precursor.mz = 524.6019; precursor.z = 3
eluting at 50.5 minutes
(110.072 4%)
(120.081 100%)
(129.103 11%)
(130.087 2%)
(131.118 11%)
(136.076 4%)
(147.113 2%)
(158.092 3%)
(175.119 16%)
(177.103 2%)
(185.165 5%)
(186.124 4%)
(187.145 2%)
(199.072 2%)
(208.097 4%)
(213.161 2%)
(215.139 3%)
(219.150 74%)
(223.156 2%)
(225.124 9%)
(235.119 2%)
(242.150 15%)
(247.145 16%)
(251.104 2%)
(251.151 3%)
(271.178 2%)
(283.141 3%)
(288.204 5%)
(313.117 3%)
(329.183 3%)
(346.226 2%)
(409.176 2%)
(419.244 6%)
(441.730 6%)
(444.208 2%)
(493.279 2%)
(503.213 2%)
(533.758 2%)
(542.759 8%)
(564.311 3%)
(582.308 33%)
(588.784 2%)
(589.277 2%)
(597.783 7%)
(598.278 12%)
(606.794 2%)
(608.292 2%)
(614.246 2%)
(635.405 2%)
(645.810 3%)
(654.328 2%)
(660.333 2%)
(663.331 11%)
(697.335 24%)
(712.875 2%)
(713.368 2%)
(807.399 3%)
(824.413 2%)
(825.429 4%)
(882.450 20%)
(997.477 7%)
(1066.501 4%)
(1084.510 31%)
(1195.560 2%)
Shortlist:
- FVLQSN(deam)GKDYMIR - 0.99
Mods: deamidation on N6; Molecular formula: C70H110N18O21S; Monoisotopic mass: 1570.7814 Da; Backbone bonds with an ion: 11 of 12; Protein's organism: Homo sapiens; Neutral mass: 1570.784 Da; Residues the ladder does not order: F1-V2
Peak labels:
120.081 immonium F
136.076 immonium Y
158.092 y1-NH3
175.119 y1
185.165 VL-CO internal
186.124 GK internal
213.161 VL internal
219.150 a2
242.150 LQ internal
247.145 b2
271.178 y2-NH3
283.141 y4-NH3²⁺
288.204 y2
329.183 LQS internal
419.244 y3
441.730 y7²⁺
444.208 LQSN(deam) internal
533.758 y9-H2O²⁺
542.759 y9²⁺
582.308 y4
597.783 y10-H2O²⁺
598.278 y10-NH3²⁺
606.794 y10²⁺
654.328 y11-H2O²⁺
663.331 y11²⁺
697.335 y5
825.429 y6
882.450 y7
997.477 y8
1066.501 y9-H2O
1084.510 y9

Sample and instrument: Taxonomy: Homo sapiens. The digesting enzyme was trypsin. MS/MS fragmentation: HCD.